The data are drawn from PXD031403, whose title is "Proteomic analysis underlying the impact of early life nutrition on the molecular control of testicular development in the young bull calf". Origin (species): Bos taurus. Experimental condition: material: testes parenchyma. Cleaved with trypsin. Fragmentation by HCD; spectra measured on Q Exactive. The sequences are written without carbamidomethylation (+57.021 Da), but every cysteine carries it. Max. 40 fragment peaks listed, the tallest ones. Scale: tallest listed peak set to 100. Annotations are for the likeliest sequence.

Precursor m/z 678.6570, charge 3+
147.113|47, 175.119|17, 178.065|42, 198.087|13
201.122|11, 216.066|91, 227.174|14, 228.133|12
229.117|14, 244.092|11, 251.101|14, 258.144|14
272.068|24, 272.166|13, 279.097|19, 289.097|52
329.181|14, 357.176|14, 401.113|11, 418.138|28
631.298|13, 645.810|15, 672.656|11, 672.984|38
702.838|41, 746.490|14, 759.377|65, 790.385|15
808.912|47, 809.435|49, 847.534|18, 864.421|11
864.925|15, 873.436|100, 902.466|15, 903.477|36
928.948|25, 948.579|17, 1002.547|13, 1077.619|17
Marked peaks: [(147.11, "y1 +K"), (645.81, "y10 2+"), (702.84, "y11 2+ +N"), (759.38, "y12 2+ +I"), (808.91, "y13 2+ +V"), (873.44, "y14 2+ +E"), (289.10, "b2 +CQ"), (418.14, "b3 +E"), (258.14, "y2-H2O"), (329.18, "y3-H2O"), (864.42, "y14-H2O 2+"), (864.93, "y14-NH3 2+"), (928.95, "y15-NH3 2+"), (272.07, "b2-NH3"), (401.11, "b3-NH3"), (672.66, "precursor-H2O 3+"), (672.98, "precursor-NH3 3+"), (201.12, "int. EV-CO"), (228.13, "int. IN"), (229.12, "int. EV"), (357.18, "int. QEV")]
Best candidate: CQEVINWLDRNQMAEK, 0.90
Chemical formula: C85H136N26O28S2
Explained intensity: 58%
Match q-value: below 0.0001
Residues the ladder does not order: C1-Q2, W7-E15